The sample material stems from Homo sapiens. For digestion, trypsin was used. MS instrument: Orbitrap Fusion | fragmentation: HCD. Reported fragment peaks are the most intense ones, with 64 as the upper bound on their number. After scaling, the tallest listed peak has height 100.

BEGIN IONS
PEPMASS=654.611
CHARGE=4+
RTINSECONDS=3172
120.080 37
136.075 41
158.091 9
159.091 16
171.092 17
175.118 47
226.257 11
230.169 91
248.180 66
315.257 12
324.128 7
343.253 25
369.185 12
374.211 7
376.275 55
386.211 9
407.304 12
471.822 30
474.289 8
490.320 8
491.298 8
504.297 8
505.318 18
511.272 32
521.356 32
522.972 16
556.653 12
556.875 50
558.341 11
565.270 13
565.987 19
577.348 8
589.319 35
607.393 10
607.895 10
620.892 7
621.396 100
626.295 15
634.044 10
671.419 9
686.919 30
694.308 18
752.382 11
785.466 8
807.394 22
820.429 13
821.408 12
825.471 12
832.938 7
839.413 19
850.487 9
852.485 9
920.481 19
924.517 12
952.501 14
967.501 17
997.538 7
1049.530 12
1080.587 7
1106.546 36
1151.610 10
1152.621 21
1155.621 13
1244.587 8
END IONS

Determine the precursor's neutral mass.
The neutral mass is 2614.415 Da, from (m/z − 1.00728) × 4.

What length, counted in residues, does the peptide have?
It has 18 residues.

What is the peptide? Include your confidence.
1) [+229.1629]-K[+229.1629]LIEVAEMHGELIEFNER, 99%

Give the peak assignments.
120.080 [immonium F], 158.091 [y1-NH3+], 175.118 [y1+], 230.169 [tag ion], 324.128 [int. HGE], 407.304 [b3++], 471.822 [b4++], 521.356 [b5++], 522.972 [b10+++], 556.875 [b6++], 565.270 [y4+], 565.987 [b11+++], 621.396 [b7++], 686.919 [b8++], 694.308 [y5+], 807.394 [y6+], 920.481 [y7+], 1049.530 [y8+], 1106.546 [y9+]

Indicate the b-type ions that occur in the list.
b3, b4, b5, b6, b7, b8, b10 and b11.

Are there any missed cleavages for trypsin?
Cleavage did not occur after K1; the total is 1.

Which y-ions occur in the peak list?
y1, y4, y5, y6, y7, y8 and y9.

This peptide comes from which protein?
Sorting nexin-29 (SNX29, Q8TEQ0), residues 591 to 608.